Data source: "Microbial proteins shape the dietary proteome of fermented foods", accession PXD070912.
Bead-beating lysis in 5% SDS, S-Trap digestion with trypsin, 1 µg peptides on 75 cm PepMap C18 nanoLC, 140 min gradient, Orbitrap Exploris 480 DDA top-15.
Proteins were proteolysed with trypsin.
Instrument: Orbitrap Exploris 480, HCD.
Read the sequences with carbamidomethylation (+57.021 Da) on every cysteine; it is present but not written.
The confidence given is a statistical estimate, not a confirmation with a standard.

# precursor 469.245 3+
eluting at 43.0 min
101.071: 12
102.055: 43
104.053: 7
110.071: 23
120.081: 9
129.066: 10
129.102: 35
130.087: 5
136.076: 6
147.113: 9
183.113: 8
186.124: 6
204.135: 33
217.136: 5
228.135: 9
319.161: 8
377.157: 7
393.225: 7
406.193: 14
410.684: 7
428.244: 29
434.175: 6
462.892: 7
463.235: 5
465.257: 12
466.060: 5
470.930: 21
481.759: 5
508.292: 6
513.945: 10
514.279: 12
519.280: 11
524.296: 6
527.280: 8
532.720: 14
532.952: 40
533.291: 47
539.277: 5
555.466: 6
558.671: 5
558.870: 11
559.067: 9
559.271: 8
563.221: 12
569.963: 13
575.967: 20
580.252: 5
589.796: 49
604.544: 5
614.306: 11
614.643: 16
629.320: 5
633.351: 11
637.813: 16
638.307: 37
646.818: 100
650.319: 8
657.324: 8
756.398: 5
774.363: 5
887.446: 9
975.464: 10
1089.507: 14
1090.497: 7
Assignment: INTDRGVMLSDGK (confidence 0.99)
Modified residues: none; Molecular formula: C57H100N18O21S; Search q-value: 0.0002; Neutral mass: 1404.713 Da
Ion assignments: {"147.113": "y1", "204.135": "y2", "319.161": "y3", "406.193": "y4", "519.280": "y5", "650.319": "y6", "481.759": "y9^2", "539.277": "y10^2", "589.796": "y11^2", "646.818": "y12^2", "228.135": "b2", "756.398": "b7", "887.446": "b8", "129.102": "y1-18", "130.087": "y1-17", "186.124": "y2-18", "637.813": "y12-18^2", "638.307": "y12-17^2", "463.235": "parent-18^3", "104.053": "immonium M"}